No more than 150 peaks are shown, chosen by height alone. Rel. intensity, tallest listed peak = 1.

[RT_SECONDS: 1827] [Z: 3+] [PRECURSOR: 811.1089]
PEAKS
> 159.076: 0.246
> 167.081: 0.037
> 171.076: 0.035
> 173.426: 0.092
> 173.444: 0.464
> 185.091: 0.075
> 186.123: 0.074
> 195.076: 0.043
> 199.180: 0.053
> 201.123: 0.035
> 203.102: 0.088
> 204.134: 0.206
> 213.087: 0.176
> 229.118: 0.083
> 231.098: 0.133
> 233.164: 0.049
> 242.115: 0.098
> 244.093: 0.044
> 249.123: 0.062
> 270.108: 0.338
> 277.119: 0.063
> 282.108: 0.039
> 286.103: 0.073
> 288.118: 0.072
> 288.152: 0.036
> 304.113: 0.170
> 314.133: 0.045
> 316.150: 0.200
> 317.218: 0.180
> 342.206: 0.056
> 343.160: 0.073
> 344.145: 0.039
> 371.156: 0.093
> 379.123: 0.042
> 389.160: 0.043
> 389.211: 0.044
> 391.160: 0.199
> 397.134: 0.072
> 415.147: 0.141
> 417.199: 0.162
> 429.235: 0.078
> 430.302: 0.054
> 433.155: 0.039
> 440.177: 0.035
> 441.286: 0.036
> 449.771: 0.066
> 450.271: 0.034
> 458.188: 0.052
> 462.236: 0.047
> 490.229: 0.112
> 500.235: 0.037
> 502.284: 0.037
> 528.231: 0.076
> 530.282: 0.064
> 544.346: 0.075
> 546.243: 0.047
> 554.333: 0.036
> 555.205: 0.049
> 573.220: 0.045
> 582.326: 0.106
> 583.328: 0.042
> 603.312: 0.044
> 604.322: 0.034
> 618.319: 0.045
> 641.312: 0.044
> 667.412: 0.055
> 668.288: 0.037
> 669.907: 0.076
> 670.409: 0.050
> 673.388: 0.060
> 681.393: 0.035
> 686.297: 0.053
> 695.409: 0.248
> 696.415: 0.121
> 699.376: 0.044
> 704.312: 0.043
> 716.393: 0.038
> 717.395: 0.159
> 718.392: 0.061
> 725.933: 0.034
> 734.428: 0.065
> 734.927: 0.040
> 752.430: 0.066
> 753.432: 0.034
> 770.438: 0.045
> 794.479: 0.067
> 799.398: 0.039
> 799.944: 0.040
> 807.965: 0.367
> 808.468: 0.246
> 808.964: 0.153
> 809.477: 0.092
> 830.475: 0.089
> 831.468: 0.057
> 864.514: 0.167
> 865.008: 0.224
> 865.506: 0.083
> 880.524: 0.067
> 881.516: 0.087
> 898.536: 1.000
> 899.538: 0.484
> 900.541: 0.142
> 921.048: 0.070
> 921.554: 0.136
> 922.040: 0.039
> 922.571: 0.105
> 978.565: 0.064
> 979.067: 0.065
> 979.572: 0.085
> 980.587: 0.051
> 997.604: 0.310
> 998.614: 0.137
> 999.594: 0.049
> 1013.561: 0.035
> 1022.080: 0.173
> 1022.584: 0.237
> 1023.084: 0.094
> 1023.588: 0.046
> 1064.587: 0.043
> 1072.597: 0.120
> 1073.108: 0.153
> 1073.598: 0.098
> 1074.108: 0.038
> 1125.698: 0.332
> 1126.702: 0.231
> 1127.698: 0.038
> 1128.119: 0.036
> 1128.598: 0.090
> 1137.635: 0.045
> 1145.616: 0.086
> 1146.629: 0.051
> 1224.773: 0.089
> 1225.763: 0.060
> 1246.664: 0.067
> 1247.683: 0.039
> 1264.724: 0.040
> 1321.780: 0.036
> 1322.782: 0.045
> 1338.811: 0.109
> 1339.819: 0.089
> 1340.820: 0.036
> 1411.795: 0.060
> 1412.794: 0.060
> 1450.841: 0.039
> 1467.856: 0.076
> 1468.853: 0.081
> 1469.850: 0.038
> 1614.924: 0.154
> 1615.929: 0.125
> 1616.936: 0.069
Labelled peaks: 204.134 y2 | 317.218 y3 | 430.302 y4 | 544.346 y5 | 673.388 y6 | 898.536 y8 | 449.771 y8++ | 997.604 y9 | 1125.698 y10 | 1224.773 y11 | 1338.811 y12 | 669.907 y12++ | 1467.856 y13 | 734.428 y13++ | 1614.924 y14 | 807.965 y14++ | 864.514 y15++ | 921.048 y16++ | 978.565 y17++ | 1022.080 y18++ | 1072.597 y19++ | 159.076 b2 | 288.118 b3 | 704.312 b7 | 186.123 y2-H2O | 880.524 y8-H2O | 881.516 y8-NH3 | 1321.780 y12-NH3 | 1013.561 y18-NH3++ | 1128.119 y20-H2O++ | 270.108 b3-H2O | 371.156 b4-H2O | 458.188 b5-H2O | 573.220 b6-H2O | 686.297 b7-H2O | 201.123 int(DL-CO) | 203.102 int(TE-CO) | 213.087 int(TE-H2O) | 229.118 int(DL) | 231.098 int(TE) | 244.093 int(EN) | 249.123 int(FE-CO) | 277.119 int(FE) | 286.103 int(TSD-H2O) | 304.113 int(TSD) | 316.150 int(SDL) | 343.160 int(ENV) | 391.160 int(FEN) | 417.199 int(TSDL) | 429.235 int(SDLI) | 433.155 int(ETSD) | 441.286 int(NVKV) | 490.229 int(FENV) | 582.326 int(PKENL) | 695.409 int(PKENLL) | 450.271 y8++ isotope | 583.328 int(PKENL) isotope | 670.409 y12++ isotope | 696.415 int(PKENLL) isotope | 734.927 y13++ isotope | 808.468 y14++ isotope | 808.964 y14++ 2nd isotope | 899.538 y8 isotope | 900.541 y8 2nd isotope | 921.554 y16++ isotope | 979.067 y17++ isotope | 979.572 y17++ 2nd isotope | 998.614 y9 isotope | 1022.584 y18++ isotope | 1023.084 y18++ 2nd isotope | 1023.588 y18++ 3rd isotope | 1073.108 y19++ isotope | 1126.702 y10 isotope | 1127.698 y10 2nd isotope | 1322.782 y12-NH3 isotope | 1339.819 y12 isotope | 1340.820 y12 2nd isotope | 1468.853 y13 isotope | 1469.850 y13 2nd isotope | 1615.929 y14 isotope | 1616.936 y14 2nd isotope
Peptide matches: {"GTETSDLIFENVKVPKENLLGK": 0.99}
PTMs: none | Molecular formula: C108H179N27O36 | Calculated mass: 2430.3006 Da | Matched intensity: 70% | Bond coverage: 18 of 21 | Protein match: Acyl-CoA dehydrogenase, short-chain specific (acdB, Q188I5) | Protein positions: 204-225 | Precursor neutral mass: 2430.305 Da | Order taken from the database: G1-T2, P15-K16, G21-K22

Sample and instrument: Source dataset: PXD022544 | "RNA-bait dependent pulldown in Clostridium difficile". Species: Clostridioides difficile 630. RNA-binding proteins of Clostridium difficile strain 630 were captured from cell lysate with biotinylated bait RNAs on streptavidin beads and identified by mass spectrometry. Sample details: strain: 630; material: cell lysate; extract: RNA-bait pull-down eluate (streptavidin beads). Protein digestion was performed with trypsin. Instrument and fragmentation method: Orbitrap Fusion, HCD.